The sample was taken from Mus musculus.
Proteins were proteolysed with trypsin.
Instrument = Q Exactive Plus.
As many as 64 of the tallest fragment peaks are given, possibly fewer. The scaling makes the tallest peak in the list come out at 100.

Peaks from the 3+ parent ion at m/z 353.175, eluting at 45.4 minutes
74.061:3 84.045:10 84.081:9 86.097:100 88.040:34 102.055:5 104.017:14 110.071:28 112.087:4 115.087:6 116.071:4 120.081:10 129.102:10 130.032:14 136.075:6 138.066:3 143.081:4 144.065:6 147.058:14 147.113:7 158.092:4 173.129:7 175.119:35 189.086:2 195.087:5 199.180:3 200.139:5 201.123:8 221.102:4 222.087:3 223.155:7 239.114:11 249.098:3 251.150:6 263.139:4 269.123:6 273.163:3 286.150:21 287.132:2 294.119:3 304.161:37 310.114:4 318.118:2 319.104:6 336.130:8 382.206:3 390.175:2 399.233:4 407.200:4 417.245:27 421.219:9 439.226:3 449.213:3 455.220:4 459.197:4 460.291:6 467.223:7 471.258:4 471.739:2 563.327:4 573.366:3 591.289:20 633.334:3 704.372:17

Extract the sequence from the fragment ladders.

Converting the precursor at m/z 353.175 (3+) to neutral mass gives 1056.503 Da.

y fragments, read from the C-terminus, starting with one water and one proton (19.018):
y1 175.119: +156.101 = R
y2 304.161: +129.042 = E
y3 417.245: +113.084 = L/I
y 591.289: +174.044 = a gap that this step does not resolve
y 704.372: +113.083 = L/I
Difference between MH+ and the last y ion: 353.14 = a gap that this step does not resolve

Combined: <353.14>L<174.044>LER. These steps give only the mass of each gap. Leu and Ile weigh the same, so both are written L.

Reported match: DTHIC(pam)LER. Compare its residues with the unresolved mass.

353.14: DTH, 353.134 by calculation
174.044: C(pam), 174.046 by calculation
Its calculated mass is 1056.502 Da, and the precursor gives 1056.503.

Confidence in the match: good
Ion assignments:
m/z 74.06: immonium T
m/z 84.05: immonium E-18
m/z 86.10: immonium L/I
m/z 88.04: a1
m/z 102.06: immonium E
m/z 110.07: immonium H
m/z 112.09: immonium R-17
m/z 158.09: y1-17
m/z 175.12: y1
m/z 189.09: a2
m/z 221.10: internal TH-18
m/z 223.16: internal HI-28
m/z 239.11: internal TH
m/z 251.15: internal HI
m/z 286.15: y2-18
m/z 287.13: y2-17
m/z 304.16: y2
m/z 336.13: b3-18
m/z 399.23: y3-18
m/z 417.25: y3
m/z 421.22: y6^2+
m/z 439.23: a4
m/z 449.21: b4-18
m/z 467.22: b4
m/z 471.74: y7^2+
m/z 591.29: y4
m/z 704.37: y5